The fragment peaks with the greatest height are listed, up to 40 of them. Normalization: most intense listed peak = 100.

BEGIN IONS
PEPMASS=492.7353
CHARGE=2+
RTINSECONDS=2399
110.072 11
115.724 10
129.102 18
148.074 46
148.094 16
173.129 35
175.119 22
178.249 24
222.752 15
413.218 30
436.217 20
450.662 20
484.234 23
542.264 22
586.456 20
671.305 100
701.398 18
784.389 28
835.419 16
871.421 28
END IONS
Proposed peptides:
#1 (+42.01)-ASLEEHEK, probability 0.99
PTMs: acetylation on the N-terminus
Theoretical neutral mass: 983.4560 Da
Precursor error: +0.1 ppm
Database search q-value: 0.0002
Species: Caenorhabditis elegans
Precursor neutral mass: 983.456 Da
Order taken from the database: H6-K8
Assigned peaks: y5 at 671.305; y3 at 413.218; y6 at 784.389; y7 at 871.421; precursor-NH3²⁺ at 484.234; y4 at 542.264; y7²⁺ at 436.217; y1-H2O at 129.102; Imm-H at 110.072

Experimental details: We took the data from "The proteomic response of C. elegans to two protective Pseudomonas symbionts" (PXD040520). The sample derives from Caenorhabditis elegans. Conditions of this sample: material: whole body; genotype: wild type; treatment: Pseudomonas lurida MYb11; time: 12 h post L4 (young adult); medium: peptone-free medium plates. The digestion used trypsin. Mass spectrometer Orbitrap Fusion Lumos, fragmentation HCD.